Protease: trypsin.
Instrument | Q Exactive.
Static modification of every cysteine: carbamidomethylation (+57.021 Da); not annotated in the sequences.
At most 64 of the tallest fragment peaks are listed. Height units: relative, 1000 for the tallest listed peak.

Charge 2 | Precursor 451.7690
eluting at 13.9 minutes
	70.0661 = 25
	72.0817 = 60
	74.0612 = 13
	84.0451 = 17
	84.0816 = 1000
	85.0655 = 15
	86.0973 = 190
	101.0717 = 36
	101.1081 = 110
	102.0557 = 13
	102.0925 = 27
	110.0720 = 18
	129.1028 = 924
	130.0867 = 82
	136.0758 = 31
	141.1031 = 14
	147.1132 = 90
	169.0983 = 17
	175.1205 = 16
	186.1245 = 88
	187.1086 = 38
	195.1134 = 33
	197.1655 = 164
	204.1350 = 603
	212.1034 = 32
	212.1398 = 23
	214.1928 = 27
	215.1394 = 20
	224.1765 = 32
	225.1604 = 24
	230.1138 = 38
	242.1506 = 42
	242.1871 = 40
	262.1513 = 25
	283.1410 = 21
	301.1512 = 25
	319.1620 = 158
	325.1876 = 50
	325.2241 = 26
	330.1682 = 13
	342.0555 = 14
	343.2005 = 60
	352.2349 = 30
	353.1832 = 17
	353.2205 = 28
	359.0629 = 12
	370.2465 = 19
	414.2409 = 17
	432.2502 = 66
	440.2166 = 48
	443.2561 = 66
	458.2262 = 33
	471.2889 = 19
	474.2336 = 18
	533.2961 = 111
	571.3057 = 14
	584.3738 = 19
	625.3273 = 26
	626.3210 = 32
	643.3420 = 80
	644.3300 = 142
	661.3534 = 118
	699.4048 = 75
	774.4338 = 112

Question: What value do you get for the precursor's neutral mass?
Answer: In daltons, 901.523, from (m/z − 1.00728) × 2.

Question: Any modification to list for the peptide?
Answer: No, none to report.

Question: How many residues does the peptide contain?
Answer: Residues: 8.

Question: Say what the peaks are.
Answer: imm. T at 74.0612 | imm. Q-17 at 84.0451 | imm. K-17 at 84.0816 | imm. L/I at 86.0973 | imm. Q at 101.0717 | a1 at 101.1081 | y1-18 at 129.1028 | y1-17 at 130.0867 | y1 at 147.1132 | y2-18 at 186.1245 | y2-17 at 187.1086 | y2 at 204.1350 | int(QT-18) at 212.1034 | a2 at 214.1928 | int(TI) at 215.1394 | b2-18 at 224.1765 | b2-17 at 225.1604 | int(QT) at 230.1138 | int(IQ) at 242.1506 | b2 at 242.1871 | y3-18 at 301.1512 | y3 at 319.1620 | int(IQT-18) at 325.1876 | int(TID) at 330.1682 | int(IQT) at 343.2005 | b3-18 at 352.2349 | b3-17 at 353.2205 | b3 at 370.2465 | y4 at 432.2502 | parent-17^2+ at 443.2561 | int(QTID) at 458.2262 | b4 at 471.2889 | y5 at 533.2961 | b5 at 584.3738 | y6-18 at 643.3420 | y6-17 at 644.3300 | y6 at 661.3534 | b6 at 699.4048 | y7 at 774.4338

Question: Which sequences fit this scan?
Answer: KIQTIDGK
Confidence: secure

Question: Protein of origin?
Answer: Mitochondrial large ribosomal subunit (FUG_LOCUS179145, A0A2H3GLV3, Gibberella zeae), residues 238 to 245.